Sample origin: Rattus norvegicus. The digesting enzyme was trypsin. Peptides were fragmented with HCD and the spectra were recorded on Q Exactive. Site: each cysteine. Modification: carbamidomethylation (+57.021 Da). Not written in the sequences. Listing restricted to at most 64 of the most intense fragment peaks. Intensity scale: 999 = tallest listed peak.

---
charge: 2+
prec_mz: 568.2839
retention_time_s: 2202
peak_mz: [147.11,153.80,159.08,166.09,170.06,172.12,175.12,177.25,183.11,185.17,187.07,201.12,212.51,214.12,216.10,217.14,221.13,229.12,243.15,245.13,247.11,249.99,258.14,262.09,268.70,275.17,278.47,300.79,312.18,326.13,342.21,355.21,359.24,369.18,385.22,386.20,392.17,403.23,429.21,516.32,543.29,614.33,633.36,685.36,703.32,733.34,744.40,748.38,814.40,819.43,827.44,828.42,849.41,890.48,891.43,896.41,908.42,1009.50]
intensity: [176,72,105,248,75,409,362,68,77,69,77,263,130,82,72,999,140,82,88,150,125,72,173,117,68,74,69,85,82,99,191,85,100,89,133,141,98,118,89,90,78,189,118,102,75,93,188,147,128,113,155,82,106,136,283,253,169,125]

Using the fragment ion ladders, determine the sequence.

In neutral form, the 2+ precursor at m/z 568.2839 has a mass of 1134.553 Da.

y series, reading in from the C-terminus, initial value water plus a proton (19.018):
y1 147.11: +128.09 = K
y2 275.17: +128.06 = Q
y3 403.23: +128.06 = Q
y4 516.32: +113.09 = L/I
y6 744.40: +228.08 = perhaps M + P, or N + N (order unknown)
y7 891.43: +147.03 = M(+15.99)
MH+ - last y ion: 244.13 = perhaps F + P, or L/I + M (order unknown)

The b ladder begins at 1.007 (a proton) and is read from the N-terminus:
b2 245.13: +244.12 = perhaps F + P, or L/I + M (order unknown)
b3 392.17: +147.04 = M(+15.99)
b? 733.34: +341.17 = an unread stretch
Mass difference, last b ion to MH+ minus H2O: 384.21 = an unread stretch

So far the sequence reads [gap 244.12]M(ox)[gap 228.08]LQQK, with masses in place of the unread parts. L is written for L/I.

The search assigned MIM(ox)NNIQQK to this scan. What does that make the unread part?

MI weighs 244.125, for the gap of 244.12.
NN weighs 228.086, for the gap of 228.08.
The whole peptide comes to 1134.553 Da, against 1134.553 measured.

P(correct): 99%
Fragment ions:
| m/z | ion |
|---|---|
| 147.11 | y1 |
| 217.14 | a2 |
| 245.13 | b2 |
| 258.14 | y2-NH3 |
| 275.17 | y2 |
| 385.22 | y3-H2O |
| 386.20 | y3-NH3 |
| 392.17 | b3 |
| 403.23 | y3 |
| 516.32 | y4 |
| 733.34 | b6 |
| 744.40 | y6 |
| 827.44 | y7-CH4SO |
| 891.43 | y7 |